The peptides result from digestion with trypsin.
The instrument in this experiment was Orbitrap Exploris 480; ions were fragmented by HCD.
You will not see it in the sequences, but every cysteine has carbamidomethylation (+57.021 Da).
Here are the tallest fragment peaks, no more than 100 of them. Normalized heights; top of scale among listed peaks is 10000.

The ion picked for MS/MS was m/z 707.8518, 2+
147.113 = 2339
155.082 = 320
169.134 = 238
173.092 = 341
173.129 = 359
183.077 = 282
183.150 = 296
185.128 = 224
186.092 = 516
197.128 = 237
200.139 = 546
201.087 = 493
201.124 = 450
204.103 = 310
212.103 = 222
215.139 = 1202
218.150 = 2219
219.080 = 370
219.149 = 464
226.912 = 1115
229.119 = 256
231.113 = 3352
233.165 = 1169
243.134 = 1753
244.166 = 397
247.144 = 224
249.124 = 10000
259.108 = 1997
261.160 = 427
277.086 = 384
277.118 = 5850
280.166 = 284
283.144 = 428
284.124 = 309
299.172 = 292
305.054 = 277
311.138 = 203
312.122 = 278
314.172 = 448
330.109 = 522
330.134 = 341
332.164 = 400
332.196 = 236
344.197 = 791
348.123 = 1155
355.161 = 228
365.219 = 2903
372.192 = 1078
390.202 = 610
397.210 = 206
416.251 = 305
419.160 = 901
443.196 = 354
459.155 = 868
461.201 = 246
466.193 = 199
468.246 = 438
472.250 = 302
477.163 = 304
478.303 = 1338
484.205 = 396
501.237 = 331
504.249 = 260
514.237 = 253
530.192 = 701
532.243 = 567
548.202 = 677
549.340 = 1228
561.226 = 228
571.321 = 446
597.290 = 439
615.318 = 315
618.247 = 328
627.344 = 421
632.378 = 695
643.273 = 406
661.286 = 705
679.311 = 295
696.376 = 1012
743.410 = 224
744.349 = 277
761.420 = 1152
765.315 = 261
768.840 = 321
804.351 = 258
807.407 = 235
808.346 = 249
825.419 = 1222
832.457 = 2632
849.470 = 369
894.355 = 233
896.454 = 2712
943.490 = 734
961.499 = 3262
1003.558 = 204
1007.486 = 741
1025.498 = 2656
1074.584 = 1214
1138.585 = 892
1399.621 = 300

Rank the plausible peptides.
EFIEAEM[Oxidation]ALFAK
P(correct): 0.99

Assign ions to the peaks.
y_1 at 147.113, internal-EA-CO at 173.092, internal-EA-H2O at 183.077, internal-AL at 185.128, y_2-H2O at 200.139, internal-EA at 201.087, y_2-NH3 at 201.124, internal-IE-CO at 215.139, y_2 at 218.150, internal-M[Oxidation]A at 219.080, internal-FI-CO at 233.165, internal-IE at 243.134, a_2 at 249.124, b_2-H2O at 259.108, internal-FI at 261.160, internal-EM[Oxidation] at 277.086, b_2 at 277.118, internal-IEA at 314.172, internal-M[Oxidation]AL at 332.164, internal-ALF at 332.196, internal-AEM[Oxidation] at 348.123, y_3 at 365.219, b_3-H2O at 372.192, b_3 at 390.202, internal-AEM[Oxidation]A at 419.160, internal-EAEM[Oxidation] at 477.163, y_4 at 478.303, b_4-H2O at 501.237, y_9-H2O++ at 504.249, y_5 at 549.340, y_6-CH4SO at 632.378, y_6 at 696.376, y_7-CH4SO at 761.420, y_7-H2O at 807.407, y_7 at 825.419, y_8-CH4SO at 832.457, y_8 at 896.454, y_9-CH4SO at 961.499, y_9-H2O at 1007.486, y_9 at 1025.498, y_10-CH4SO at 1074.584, y_10 at 1138.585

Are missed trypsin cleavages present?
None present.

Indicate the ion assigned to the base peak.
m/z 249.124 = a_2; the first 2 residues (EF), charge 1+, minus CO.